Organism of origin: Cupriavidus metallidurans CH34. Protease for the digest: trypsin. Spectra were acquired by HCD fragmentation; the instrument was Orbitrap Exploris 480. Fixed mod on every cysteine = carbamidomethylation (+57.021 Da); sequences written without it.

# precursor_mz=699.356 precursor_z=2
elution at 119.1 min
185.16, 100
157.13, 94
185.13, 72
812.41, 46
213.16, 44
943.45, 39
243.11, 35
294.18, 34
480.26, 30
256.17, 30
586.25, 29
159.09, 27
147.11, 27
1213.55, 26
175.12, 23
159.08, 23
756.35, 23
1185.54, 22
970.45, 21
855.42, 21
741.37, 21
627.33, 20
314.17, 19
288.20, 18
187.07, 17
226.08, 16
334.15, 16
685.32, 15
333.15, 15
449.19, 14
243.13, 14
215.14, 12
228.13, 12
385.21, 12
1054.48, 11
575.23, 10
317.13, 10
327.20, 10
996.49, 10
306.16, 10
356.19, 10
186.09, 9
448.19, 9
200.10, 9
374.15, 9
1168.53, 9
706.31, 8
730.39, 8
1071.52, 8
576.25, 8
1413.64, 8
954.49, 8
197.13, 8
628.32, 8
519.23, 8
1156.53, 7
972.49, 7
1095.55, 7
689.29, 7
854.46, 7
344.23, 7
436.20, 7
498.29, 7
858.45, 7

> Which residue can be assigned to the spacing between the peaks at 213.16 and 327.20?
It works out to 114.04, which fits asparagine (N) (residue mass 114.04).

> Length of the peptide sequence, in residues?
It contains 11 residues.

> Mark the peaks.
147.11 [y1+] | 159.09 [imm. W] | 185.16 [a2+] | 213.16 [b2+] | 294.18 [y2+] | 317.13 [internal MAN] | 327.20 [b3+] | 333.15 [internal ANF] | 374.15 [internal NQM] | 480.26 [y3+] | 519.23 [internal ANFW] | 627.33 [y4+] | 741.37 [y5+] | 812.41 [y6+] | 943.45 [y7+] | 1054.48 [y8-NH3+] | 1168.53 [y9-NH3+] | 1185.54 [y9+]

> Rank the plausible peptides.
  VLNQMANFWFK, 99%

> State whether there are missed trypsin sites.
No.

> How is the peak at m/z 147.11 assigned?
m/z 147.11 = y1+; the last residue (K), charge 1+.